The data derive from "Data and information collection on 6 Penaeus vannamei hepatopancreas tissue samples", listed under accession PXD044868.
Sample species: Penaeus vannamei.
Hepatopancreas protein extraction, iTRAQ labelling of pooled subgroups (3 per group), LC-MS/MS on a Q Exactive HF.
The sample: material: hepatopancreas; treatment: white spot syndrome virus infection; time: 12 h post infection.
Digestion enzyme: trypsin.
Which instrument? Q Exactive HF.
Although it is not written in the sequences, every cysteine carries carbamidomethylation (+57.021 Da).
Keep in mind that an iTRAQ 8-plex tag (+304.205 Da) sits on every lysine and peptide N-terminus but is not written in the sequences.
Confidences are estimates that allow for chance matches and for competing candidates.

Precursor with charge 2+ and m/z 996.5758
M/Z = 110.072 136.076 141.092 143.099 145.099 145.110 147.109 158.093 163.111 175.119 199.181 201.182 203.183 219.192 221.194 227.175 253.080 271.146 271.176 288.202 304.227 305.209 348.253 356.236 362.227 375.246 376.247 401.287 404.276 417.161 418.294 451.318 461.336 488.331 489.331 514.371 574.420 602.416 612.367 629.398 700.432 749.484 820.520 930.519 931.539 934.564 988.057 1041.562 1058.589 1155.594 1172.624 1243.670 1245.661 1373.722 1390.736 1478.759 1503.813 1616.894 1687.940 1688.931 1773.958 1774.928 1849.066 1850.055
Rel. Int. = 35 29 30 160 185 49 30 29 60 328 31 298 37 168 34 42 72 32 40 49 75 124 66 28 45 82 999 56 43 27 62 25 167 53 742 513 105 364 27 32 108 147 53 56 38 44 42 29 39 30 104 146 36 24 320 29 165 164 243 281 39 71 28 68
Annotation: 158.093 (y1-NH3) | 175.119 (y1) | 199.181 (int(LI-CO)) | 227.175 (int(LI)) | 271.176 (y2-NH3) | 288.202 (y2) | 348.253 (a1) | 376.247 (b1) | 401.287 (y3) | 417.161 (int(TEAD)) | 461.336 (a2) | 489.331 (b2) | 514.371 (y4) | 574.420 (a3) | 602.416 (b3) | 612.367 (y5-NH3) | 629.398 (y5) | 700.432 (y6) | 749.484 (b4) | 820.520 (b5) | 930.519 (y8) | 934.564 (b6) | 988.057 (precursor-NH3^2) | 1041.562 (y9-NH3) | 1058.589 (y9) | 1155.594 (y10-NH3) | 1172.624 (y10) | 1243.670 (y11) | 1390.736 (y12) | 1503.813 (y13) | 1616.894 (y14)
Top candidate: ALIFANQTEADILLR
Confidence in the match: high, 99%
Protein's organism: Penaeus vannamei; Measured neutral mass: 1991.137 Da